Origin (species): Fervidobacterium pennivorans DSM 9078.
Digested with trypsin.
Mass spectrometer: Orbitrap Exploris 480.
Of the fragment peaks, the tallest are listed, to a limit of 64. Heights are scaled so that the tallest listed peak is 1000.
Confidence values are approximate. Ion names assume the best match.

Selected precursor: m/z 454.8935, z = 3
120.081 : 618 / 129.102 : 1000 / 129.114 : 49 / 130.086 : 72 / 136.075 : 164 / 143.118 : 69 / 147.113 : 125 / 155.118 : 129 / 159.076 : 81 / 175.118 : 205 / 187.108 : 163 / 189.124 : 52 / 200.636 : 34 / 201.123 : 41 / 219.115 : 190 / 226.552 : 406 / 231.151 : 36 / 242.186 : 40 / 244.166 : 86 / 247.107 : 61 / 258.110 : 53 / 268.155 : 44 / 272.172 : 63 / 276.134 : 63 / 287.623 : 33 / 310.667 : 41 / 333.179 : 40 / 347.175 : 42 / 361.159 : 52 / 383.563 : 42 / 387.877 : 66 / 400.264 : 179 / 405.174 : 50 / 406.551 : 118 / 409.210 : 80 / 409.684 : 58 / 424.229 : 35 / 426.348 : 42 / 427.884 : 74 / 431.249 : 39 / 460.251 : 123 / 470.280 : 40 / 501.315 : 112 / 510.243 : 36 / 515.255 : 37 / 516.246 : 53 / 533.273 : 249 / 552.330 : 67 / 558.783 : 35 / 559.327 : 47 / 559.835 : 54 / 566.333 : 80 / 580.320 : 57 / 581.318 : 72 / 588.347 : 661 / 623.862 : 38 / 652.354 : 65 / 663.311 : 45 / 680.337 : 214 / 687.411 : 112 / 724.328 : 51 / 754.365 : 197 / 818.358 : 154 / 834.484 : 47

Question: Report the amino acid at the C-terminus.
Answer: Arginine (R)

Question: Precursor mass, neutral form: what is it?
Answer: Neutral mass = 3 × (m/z − 1.00728) = 1361.659 Da.

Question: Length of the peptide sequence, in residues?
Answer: Number of residues: 11.

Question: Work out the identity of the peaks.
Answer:
| m/z | ion |
|---|---|
| 175.118 | y1 +R |
| 287.623 | y4++ +HM(ox)D |
| 361.159 | y5++ +F |
| 818.358 | y6 +P |
| 409.684 | y6++ |
| 558.783 | y9++ +GLK |
| 247.107 | b2 +M(ox)V |
| 510.243 | y4-CH4SO |
| 754.365 | y6-CH4SO |
| 219.115 | a2 |
| 276.134 | a3 |
| 120.081 | F immonium |
| 129.114 | R immonium |

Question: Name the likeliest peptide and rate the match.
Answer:
1. M(ox)VGLKPFHM(ox)DR | 95%

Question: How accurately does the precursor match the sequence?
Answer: Error +0.2 ppm vs. calculated m/z 454.8934.

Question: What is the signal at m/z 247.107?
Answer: m/z: 247.107 | Ion: b2 | Description: the first 2 residues (MV), charge 1+